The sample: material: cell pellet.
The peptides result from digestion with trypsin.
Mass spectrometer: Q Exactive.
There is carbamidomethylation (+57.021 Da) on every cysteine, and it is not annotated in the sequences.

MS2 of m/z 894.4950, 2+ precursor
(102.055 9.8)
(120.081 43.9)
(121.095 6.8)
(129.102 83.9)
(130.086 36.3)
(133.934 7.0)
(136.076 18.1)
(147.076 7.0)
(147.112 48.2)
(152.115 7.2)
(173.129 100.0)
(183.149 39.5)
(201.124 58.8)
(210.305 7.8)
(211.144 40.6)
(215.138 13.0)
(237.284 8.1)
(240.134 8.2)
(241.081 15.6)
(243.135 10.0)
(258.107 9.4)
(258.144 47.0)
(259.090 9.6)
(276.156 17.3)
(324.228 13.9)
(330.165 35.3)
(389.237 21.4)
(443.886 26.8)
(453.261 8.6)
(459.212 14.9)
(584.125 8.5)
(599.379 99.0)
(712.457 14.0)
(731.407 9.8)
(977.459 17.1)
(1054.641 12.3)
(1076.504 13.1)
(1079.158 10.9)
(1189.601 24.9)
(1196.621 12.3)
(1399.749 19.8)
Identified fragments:
| m/z | ion |
|---|---|
| 147.112 | y1 |
| 276.156 | y2 |
| 389.237 | y3 |
| 599.379 | y5 |
| 712.457 | y6 |
| 1054.641 | y9 |
| 201.124 | b2 |
| 330.165 | b3 |
| 459.212 | b4 |
| 977.459 | b8 |
| 1076.504 | b9 |
| 1189.601 | b10 |
| 1399.749 | b12 |
| 129.102 | y1-18 |
| 130.086 | y1-17 |
| 258.144 | y2-18 |
| 173.129 | a2 |
| 183.149 | LP-28 internal |
| 211.144 | LP internal |
| 215.138 | LE-28 internal |
| 241.081 | EE-18 internal |
| 243.135 | LE internal |
| 258.107 | EQ internal |
| 259.090 | EE internal |
| 324.228 | LPL internal |
| 102.055 | Imm-E |
| 120.081 | Imm-F |
Assignment: SLEEQFKDVLPLLEK
How sure: very high
Modifications: none; Precursor error: +2.1 ppm; Share of listed intensity explained: 86%; Protein match: 1-acyl-sn-glycerol-3-phosphate acyltransferase (FUT82_00990, A0A0B7GYV1); Measured neutral mass: 1786.975 Da